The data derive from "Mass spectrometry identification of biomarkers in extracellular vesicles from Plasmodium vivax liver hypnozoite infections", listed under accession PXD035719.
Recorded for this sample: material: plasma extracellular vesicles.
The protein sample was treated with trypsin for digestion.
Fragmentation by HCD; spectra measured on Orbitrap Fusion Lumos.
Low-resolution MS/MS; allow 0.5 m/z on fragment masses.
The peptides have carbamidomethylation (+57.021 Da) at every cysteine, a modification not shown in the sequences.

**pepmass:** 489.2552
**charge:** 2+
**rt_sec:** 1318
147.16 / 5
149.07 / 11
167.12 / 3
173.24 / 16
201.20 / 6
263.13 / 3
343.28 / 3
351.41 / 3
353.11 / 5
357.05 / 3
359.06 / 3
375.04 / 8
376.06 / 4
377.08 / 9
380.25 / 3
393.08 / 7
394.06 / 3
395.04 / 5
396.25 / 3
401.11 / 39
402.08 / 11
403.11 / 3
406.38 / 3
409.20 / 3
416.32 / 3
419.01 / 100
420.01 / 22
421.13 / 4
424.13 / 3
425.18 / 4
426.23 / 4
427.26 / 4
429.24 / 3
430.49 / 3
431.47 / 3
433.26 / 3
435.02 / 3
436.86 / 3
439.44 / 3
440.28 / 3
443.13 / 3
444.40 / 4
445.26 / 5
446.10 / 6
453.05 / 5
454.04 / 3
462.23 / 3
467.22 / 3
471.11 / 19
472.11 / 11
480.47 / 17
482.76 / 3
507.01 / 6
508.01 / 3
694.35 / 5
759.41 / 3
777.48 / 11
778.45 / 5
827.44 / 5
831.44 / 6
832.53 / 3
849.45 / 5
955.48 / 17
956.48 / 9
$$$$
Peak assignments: 147.16 = y1 | 173.24 = a2 | 201.20 = b2 | 480.47 = parent-18^2+ | 694.35 = b7 | 759.41 = y7-18 | 777.48 = y7 | 778.45 = y7 isotope | 831.44 = b8 | 832.53 = b8 isotope
Potential peptides: {"SISAALEHK plus a sodium ion in place of a proton (+21.982 Da), site not determined": "40%", "anything else": "60%"}
Neutral mass: 976.496 Da